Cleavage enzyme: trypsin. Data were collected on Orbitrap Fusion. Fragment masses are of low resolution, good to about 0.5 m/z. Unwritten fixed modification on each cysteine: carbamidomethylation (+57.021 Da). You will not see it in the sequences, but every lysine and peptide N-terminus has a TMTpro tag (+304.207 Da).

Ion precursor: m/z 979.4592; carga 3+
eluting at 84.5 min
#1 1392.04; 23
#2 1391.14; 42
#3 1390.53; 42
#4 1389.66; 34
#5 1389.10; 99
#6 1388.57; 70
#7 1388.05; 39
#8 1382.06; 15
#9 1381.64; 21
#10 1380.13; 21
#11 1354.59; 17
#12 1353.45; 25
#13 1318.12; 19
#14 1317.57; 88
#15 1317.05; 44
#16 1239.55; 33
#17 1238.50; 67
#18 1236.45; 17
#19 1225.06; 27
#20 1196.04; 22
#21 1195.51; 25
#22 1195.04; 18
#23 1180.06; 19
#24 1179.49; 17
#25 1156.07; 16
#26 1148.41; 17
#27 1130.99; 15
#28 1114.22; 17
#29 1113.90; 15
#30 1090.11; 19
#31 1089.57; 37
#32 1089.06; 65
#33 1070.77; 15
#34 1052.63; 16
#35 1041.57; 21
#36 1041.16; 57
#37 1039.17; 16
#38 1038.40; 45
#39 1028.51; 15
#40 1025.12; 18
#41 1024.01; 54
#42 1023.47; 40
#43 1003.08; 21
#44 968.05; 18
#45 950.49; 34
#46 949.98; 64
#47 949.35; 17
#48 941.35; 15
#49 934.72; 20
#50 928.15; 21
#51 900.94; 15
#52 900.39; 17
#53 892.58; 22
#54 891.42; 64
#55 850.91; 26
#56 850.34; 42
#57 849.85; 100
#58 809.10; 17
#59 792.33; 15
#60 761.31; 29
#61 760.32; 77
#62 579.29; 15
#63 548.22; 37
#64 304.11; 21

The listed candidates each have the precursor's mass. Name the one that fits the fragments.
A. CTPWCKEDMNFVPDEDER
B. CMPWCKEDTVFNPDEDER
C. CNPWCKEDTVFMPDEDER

Choose C, CNPWCKEDTVFMPDEDER. Matched b and y ions per candidate: 10 for A, 10 for B and 20 for C.

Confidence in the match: 0.99
Peaks accounted for: y2 (304.11) | y4 (548.22) | b2 (579.29) | y6 (760.32) | y6 iso1 (761.31) | b7^2 (792.33) | b8^2 (849.85) | y7 (891.42) | y7 iso1 (892.58) | b9^2 (900.39) | b10^2 (949.98) | b11^2 (1023.47) | y8 (1038.40) | b12^2 (1089.06) | y15^2 (1130.99) | y16^2 (1179.49) | b14^2 (1195.51) | y17^2 (1236.45) | y10 (1238.50) | y10 iso1 (1239.55) | b16^2 (1317.57) | y11 (1353.45) | y11 iso1 (1354.59) | b17^2 (1381.64)